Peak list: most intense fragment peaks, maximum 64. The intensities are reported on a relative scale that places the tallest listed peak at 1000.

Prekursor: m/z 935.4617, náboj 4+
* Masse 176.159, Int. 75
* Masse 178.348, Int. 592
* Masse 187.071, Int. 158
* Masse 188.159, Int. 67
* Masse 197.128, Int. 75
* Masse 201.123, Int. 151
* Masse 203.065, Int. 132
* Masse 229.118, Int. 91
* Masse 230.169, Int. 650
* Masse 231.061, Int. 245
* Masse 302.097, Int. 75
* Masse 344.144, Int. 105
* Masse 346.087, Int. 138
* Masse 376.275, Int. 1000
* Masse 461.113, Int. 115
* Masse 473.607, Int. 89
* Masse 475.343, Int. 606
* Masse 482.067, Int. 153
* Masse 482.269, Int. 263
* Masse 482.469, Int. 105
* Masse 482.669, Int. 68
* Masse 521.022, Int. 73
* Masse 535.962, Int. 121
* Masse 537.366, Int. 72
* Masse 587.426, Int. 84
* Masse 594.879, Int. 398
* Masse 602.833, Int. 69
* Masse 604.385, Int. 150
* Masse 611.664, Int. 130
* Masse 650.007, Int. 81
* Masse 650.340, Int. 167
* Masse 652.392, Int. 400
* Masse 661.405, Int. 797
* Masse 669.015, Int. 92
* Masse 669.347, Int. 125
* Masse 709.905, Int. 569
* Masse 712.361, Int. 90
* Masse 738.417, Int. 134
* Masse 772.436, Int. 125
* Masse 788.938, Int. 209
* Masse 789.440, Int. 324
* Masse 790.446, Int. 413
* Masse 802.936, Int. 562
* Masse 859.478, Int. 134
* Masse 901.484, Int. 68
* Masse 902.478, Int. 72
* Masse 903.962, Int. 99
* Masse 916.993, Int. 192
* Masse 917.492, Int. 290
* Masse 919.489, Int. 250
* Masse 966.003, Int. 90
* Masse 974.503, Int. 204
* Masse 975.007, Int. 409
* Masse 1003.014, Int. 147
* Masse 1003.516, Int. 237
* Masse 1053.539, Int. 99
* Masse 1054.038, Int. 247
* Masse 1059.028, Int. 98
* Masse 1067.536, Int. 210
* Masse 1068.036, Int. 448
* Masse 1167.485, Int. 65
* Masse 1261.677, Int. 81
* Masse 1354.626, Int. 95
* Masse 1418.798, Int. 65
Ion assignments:
- y1, 376.275
- y4, 661.405
- whole tag, 230.169
- y2, 475.343
- b6(2+), 709.905
- b8(2+), 802.936
- b13(2+) 13C, 1068.036
- y5, 790.446
- b11(2+) 13C, 975.007
- b5(2+), 652.392
- b4(2+), 594.879
- b10(2+) 13C, 917.492
- y6, 919.489
- internal DD, 231.061
- b12(2+) 13C, 1003.516
- b13(2+), 1067.536
- b11(2+), 974.503
- b10(2+), 916.993
- b11(3+) 13C, 650.340
- internal GE, 187.071
- internal ID-28, 201.123
- y3, 604.385
- b12(2+), 1003.014
- internal DDD, 346.087
- b7(2+), 738.417
- b9(2+), 859.478
- internal DD-28, 203.065
- b10(3+), 611.664
- b12(3+) 13C, 669.347
- y5-18, 772.436
- internal DDDD, 461.113
- internal IDD, 344.144
- b13-17(2+), 1059.028
- b12(3+), 669.015
- internal ID, 229.118
- b6(3+), 473.607
- b1, 587.426
- b11(3+), 650.007
- internal DGE, 302.097
- b3(2+), 537.366
- y6-18, 901.484
- b6, 1418.798
Proposed peptide: (tmt)-K(tmt)K(tmt)EDDDGEIDDGEIDDDDLEEGEVK(tmt)
Probability: 99%
Modifications: a TMT 6/10/11-plex tag on the N-terminus, a TMT 6/10/11-plex tag on K1, a TMT 6/10/11-plex tag on K2 and a TMT 6/10/11-plex tag on K25; Molecular formula: C145[13C]16H256N32[15N]4O64; Theoretical neutral mass: 3737.8302 Da; Error: -3.3 ppm; Observed mass: 3737.818 Da; Order not shown by the fragments: K2-E3, I14-L19

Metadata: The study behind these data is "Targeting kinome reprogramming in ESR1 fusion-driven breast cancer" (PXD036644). The study's record names Homo sapiens and Mus musculus. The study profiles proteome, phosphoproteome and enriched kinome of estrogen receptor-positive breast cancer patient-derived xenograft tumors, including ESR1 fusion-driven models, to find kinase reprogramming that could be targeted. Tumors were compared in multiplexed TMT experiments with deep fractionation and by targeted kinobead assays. Recorded for this sample: material: patient-derived xenograft tumor; clinical group: ER-positive breast cancer; fraction: 05. Cleavage enzyme: trypsin. Spectra from LTQ Orbitrap, fragmentation method HCD.